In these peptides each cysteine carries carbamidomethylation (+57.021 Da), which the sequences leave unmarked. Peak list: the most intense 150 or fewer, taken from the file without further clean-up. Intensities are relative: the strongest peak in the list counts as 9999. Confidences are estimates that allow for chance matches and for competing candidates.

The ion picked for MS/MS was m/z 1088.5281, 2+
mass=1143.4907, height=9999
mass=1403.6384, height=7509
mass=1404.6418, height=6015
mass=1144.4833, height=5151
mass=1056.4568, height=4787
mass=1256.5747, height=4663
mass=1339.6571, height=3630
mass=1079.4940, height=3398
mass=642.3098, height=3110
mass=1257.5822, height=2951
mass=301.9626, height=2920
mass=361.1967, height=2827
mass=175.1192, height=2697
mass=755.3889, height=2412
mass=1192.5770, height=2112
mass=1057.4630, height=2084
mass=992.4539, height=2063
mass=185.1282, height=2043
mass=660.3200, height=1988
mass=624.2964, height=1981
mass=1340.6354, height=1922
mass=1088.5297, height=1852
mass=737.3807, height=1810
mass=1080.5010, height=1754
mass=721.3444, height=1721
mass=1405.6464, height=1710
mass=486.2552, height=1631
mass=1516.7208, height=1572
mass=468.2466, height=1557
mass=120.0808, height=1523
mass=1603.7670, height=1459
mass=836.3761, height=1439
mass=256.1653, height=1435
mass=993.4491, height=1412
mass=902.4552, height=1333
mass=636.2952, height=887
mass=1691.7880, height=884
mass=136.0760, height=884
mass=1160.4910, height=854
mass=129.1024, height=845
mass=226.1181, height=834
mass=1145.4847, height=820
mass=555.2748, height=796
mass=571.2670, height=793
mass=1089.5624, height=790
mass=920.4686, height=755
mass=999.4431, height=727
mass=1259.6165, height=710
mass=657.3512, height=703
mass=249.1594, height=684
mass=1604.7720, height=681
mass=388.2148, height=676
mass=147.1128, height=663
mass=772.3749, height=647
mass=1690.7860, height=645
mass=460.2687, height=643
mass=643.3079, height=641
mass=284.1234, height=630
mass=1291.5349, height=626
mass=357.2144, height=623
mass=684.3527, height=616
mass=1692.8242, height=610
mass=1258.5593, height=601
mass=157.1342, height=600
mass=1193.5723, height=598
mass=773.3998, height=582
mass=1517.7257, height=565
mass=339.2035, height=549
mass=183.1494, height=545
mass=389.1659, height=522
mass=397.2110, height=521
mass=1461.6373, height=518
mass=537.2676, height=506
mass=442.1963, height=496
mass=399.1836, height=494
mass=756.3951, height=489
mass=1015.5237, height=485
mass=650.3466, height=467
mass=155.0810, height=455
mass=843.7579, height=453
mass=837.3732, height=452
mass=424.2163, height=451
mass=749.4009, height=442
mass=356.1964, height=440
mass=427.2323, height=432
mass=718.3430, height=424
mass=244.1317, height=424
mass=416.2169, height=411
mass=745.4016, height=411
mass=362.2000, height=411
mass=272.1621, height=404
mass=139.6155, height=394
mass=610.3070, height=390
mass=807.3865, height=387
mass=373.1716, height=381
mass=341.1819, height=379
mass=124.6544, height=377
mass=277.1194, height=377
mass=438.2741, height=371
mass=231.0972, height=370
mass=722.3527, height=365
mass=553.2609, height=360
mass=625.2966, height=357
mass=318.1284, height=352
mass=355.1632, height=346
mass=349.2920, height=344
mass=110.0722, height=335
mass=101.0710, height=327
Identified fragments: y1+ +R = 175.12, y2+ +W = 361.20, y3+ +V = 460.27, y5+ +NM(+15.99) = 721.34, y6+ +D = 836.38, y7+ +Y = 999.44, y8+ +G = 1056.46, y9+ +S = 1143.49, y10+ +I = 1256.57, y11+ +F = 1403.64, y12+ +I = 1516.72, y13+ +S = 1603.77, y14+ +S = 1690.79, b2+ +LA = 185.13, b3+ +A = 256.17, b4+ +T = 357.21, b5+ +E = 486.26, b7+ +SS = 660.32, b8+ +I = 773.40, b9+ +F = 920.47, y5-CH4SO+ = 657.35, y6-CH4SO+ = 772.37, y8-CH4SO+ = 992.45, y9-CH4SO+ = 1079.49, y10-CH4SO+ = 1192.58, b4-H2O+ = 339.20, b5-H2O+ = 468.25, b6-H2O+ = 555.27, b7-H2O+ = 642.31, b8-H2O+ = 755.39, b9-H2O+ = 902.46, a2+ = 157.13, p++ = 1088.53, int. TE = 231.10, int. TES = 318.13, int. AATE = 373.17, int. ATES = 389.17, immonium F = 120.08, immonium Y = 136.08, y2+ isotope = 362.20, b7-H2O+ isotope = 643.31, y5+ isotope = 722.35, b8-H2O+ isotope = 756.40, y6+ isotope = 837.37, y8-CH4SO+ isotope = 993.45, y8+ isotope = 1057.46, y9-CH4SO+ isotope = 1080.50, y10-CH4SO+ isotope = 1193.57, y10+ isotope = 1257.58, y11+ isotope = 1404.64, y11+ 2nd isotope = 1405.65, y12+ isotope = 1517.73, y13+ isotope = 1604.77, y14+ isotope = 1691.79
Leading candidate: LAATESSIFISGYDNM(+15.99)VWR
Confidence: very high
Calculated monoisotopic mass: 2175.0307 Da
Precursor mass error: +5.0 ppm
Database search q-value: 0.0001
Neutral mass: 2175.042 Da

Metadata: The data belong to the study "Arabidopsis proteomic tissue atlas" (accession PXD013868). The material is from Arabidopsis thaliana. Recorded for this sample: strain: Columbia-0; genotype: wild type. The peptides come from proteins digested with trypsin. Instrument: Q Exactive HF (fragmentation by HCD).